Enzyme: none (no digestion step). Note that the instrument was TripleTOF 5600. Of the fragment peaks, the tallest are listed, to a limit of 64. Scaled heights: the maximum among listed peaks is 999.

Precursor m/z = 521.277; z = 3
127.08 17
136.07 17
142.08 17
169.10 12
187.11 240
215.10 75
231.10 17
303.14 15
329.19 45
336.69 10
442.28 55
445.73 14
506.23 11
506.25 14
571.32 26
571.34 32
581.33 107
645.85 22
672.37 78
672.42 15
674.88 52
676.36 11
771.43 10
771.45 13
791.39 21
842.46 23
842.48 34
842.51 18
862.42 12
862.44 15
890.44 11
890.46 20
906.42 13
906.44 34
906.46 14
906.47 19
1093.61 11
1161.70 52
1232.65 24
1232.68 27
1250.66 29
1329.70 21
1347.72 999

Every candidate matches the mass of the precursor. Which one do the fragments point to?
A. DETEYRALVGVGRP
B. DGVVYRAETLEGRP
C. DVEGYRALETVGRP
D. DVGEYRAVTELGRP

D
Count the b and y ions that match: 1 for A, 7 for B, 7 for C and 14 for D.

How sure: very strong, 99%
Fragment ions: 136.07: imm. Y | 187.11: a2 | 215.10: b2 | 231.10: int. TE | 329.19: y3 | 336.69: y6²⁺ | 442.28: y4 | 445.73: b8²⁺ | 506.23: int. GEYR | 571.32: y5 | 581.33: y10²⁺ | 645.85: y11²⁺ | 672.37: y6 | 771.43: y7 | 791.39: b7 | 842.48: y8 | 862.44: a8 | 890.44: b8 | 1329.70: y12-H2O | 1347.72: y12